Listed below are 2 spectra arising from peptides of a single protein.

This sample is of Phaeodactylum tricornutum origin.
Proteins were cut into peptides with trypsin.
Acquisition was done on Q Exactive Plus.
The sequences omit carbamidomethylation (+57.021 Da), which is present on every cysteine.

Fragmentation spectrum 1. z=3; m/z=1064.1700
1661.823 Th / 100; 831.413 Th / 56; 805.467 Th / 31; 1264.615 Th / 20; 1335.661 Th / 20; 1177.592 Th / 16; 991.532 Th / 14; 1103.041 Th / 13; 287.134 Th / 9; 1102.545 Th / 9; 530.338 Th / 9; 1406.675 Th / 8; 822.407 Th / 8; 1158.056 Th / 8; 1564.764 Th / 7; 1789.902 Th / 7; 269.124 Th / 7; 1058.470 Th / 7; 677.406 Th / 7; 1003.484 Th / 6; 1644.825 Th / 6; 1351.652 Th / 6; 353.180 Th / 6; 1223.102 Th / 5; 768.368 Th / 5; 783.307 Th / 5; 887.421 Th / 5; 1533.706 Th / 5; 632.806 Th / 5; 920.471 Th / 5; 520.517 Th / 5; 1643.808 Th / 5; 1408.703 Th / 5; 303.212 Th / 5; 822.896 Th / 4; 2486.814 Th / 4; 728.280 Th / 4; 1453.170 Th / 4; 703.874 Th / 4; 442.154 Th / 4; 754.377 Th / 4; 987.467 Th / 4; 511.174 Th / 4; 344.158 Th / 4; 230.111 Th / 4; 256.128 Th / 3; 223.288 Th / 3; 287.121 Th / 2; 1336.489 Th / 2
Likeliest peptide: NATSDGAELQAQNTQPGTAASGEADQFGAVRK
Certainty: 99%
Fragment matches:
1661.823,y17+
831.413,y17++
805.467,y7+
1264.615,y12+
1335.661,y13+
1177.592,y11+
991.532,y9+
1103.041,y22++ isotope
287.134,b3+
1102.545,y22++
530.338,y5+
822.407,y17-H2O++
1158.056,y23-NH3++
1564.764,y16+
269.124,b3-H2O+
1058.470,b11+
677.406,y6+
1644.825,y17-H2O+ isotope
1351.652,y27++
1223.102,y24++
632.806,y12++
1643.808,y17-H2O+
303.212,y2+
822.896,y17-NH3++
728.280,b8-H2O+
754.377,y15++
344.158,int(QNT)
230.111,int(TQ)
256.128,int(PGT)

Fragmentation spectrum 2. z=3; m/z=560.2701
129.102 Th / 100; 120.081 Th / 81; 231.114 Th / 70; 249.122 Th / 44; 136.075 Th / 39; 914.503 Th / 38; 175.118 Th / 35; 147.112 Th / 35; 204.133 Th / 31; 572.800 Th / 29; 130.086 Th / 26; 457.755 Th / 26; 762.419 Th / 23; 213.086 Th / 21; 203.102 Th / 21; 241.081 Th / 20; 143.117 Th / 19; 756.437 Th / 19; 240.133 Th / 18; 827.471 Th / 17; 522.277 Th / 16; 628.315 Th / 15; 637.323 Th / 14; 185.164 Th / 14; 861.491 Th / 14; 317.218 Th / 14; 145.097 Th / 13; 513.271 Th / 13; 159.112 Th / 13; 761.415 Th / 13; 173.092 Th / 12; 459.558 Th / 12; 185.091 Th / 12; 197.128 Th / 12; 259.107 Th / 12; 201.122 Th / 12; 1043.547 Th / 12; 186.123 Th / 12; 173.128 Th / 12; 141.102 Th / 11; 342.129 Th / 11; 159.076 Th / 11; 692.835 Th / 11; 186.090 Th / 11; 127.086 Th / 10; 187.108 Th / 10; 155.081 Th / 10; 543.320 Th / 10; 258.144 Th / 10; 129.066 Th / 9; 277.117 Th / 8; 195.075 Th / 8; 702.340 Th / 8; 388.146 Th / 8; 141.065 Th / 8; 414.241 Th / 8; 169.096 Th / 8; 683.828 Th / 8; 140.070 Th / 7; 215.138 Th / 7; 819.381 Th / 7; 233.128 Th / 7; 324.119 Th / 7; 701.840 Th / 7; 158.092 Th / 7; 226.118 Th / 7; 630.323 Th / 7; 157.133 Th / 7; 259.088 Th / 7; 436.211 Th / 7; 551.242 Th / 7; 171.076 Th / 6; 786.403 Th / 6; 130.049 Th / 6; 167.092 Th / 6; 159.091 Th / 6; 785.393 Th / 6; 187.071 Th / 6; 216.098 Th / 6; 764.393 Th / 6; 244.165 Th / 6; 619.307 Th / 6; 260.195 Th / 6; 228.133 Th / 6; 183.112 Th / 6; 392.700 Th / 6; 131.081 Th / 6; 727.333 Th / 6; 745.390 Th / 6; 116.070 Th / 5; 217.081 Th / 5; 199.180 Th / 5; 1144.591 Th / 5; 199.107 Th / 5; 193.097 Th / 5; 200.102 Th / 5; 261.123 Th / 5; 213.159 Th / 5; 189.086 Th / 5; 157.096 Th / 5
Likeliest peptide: EFEETESAGRPELGK
Certainty: 99%
Fragment matches:
129.102,y1-H2O+
120.081,imm. F
249.122,a2+
914.503,y9+
147.112,y1+
204.133,y2+
572.800,y11++
130.086,y1-NH3+
457.755,y9++
756.437,y7+
827.471,y8+
522.277,y10++
628.315,y12-H2O++
637.323,y12++
317.218,y3+
513.271,y10-H2O++
159.112,y3++
259.107,b2-H2O+
1043.547,y10+
186.123,y2-H2O+
692.835,y13-H2O++
187.108,y2-NH3+
277.117,b2+
702.340,y13++ isotope
388.146,b3-H2O+
414.241,y8++
701.840,y13++
216.098,int(SAG)
1144.591,y11+

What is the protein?
UTP-monosaccharide-1-phosphate uridylyltransferase (PHATRDRAFT_54493, B7FZ25).

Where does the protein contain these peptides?
EFEETESAGRPELGK (102-116), NATSDGAELQAQNTQPGTAASGEADQFGAVRK (432-463).

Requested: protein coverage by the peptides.
8% of the sequence (47 out of 600 residues).